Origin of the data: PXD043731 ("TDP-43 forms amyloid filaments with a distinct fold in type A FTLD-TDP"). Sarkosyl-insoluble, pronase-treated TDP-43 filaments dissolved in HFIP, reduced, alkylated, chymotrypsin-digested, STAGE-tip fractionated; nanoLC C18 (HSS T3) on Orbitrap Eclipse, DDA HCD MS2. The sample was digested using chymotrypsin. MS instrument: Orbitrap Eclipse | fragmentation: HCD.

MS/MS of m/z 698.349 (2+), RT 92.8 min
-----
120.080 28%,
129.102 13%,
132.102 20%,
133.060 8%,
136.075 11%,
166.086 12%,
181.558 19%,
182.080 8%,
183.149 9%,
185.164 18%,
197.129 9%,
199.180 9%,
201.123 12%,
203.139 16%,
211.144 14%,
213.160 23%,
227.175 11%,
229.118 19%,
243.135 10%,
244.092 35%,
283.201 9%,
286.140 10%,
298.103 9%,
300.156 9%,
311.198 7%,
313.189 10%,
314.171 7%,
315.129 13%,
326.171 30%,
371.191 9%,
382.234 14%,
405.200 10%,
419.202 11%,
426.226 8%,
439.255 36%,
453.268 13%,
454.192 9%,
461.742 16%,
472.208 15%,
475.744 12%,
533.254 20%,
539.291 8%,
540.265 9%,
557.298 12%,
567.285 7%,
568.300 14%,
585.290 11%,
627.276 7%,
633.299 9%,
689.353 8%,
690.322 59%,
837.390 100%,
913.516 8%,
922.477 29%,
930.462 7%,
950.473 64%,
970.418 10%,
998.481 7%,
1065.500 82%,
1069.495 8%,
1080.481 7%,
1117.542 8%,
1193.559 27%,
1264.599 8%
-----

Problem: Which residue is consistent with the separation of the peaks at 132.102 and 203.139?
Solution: Delta = 71.037; match: alanine (A) (residue mass 71.037).

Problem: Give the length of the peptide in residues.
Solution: Peptide length = 12 residues.

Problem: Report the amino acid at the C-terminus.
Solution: L/I (leucine or isoleucine).

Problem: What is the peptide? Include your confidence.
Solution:
#1 FERAADFIDQAL | 99%

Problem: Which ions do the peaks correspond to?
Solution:
* 120.080 = imm. F
* 132.102 = y1
* 201.123 = internal ID-CO
* 203.139 = y2
* 229.118 = internal ID
* 244.092 = internal DQ
* 313.189 = y3-H2O
* 314.171 = y3-NH3
* 315.129 = internal DQA
* 419.202 = b7++
* 475.744 = b8++
* 533.254 = b9++
* 689.353 = precursor-H2O++
* 690.322 = b6
* 837.390 = b7
* 922.477 = a8
* 950.473 = b8
* 1065.500 = b9
* 1193.559 = b10
* 1264.599 = b11

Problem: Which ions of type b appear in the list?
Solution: b6, b7, b8, b9, b10 and b11.

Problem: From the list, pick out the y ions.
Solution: y1 and y2.

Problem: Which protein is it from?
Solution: Dual specificity protein phosphatase 3 (DUSP3, P51452), residues 102 to 113.

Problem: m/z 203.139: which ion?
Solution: The signal at m/z 203.139 is annotated y2: the last 2 residues (AL), charge 1+.